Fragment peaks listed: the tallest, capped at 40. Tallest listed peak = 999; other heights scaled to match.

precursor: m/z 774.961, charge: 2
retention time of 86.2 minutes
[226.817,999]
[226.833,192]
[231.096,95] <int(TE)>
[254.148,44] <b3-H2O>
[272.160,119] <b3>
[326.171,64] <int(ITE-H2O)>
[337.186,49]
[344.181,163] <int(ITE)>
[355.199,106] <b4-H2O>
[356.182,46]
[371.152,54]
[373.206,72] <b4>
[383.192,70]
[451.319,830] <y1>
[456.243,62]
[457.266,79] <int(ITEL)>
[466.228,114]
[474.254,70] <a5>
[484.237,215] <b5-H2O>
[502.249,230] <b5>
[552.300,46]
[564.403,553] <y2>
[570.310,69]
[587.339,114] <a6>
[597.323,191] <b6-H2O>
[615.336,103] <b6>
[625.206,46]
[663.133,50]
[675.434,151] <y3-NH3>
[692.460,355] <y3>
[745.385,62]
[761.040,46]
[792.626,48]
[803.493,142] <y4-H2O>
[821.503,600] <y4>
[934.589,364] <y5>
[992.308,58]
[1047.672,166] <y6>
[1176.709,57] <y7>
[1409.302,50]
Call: TGITELLEQIK(+304.21)
P(correct): 99%
Modified residues: a TMTpro tag on K11; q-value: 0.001; Protein match: Translation initiation factor IF-2 (infB, Q6MMS6); Position in protein: 620-630

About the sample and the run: For digestion, trypsin was used. Spectrometer: Orbitrap Fusion Lumos.